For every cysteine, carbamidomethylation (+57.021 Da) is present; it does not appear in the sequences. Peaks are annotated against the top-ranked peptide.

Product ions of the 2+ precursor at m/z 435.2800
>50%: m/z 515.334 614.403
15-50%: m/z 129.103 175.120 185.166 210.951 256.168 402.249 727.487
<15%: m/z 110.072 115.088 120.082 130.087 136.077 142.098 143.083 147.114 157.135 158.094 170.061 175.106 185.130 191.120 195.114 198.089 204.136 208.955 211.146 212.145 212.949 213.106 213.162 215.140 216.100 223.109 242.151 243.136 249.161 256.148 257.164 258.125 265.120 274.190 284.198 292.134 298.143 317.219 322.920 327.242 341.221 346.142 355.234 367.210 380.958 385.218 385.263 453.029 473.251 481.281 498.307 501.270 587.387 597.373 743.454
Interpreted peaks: 175.120 y1; 274.190 y2; 402.249 y3; 515.334 y4; 614.403 y5; 727.487 y6; 143.083 b2; 256.168 b3; 355.234 b4; 158.094 y1-17; 257.164 y2-17; 385.218 y3-17; 498.307 y4-17; 597.373 y5-17; 115.088 a2; 327.242 a4; 157.135 int(AI-28); 185.130 int(AI); 185.166 int(IV-28); 213.162 int(IV); 242.151 int(IQ); 284.198 int(AIV); 341.221 int(VIQ)
Likeliest peptide: AAIVIQVR
Chance of being right: 90%
Theoretical neutral mass: 868.5494 Da; Precursor error: -4.6 ppm; Bonds covered: 6 of 7; Taxon: Homo sapiens; Measured neutral mass: 868.545 Da

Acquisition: The material is from Homo sapiens. The proteins were cleaved with trypsin. MS/MS fragmentation: HCD.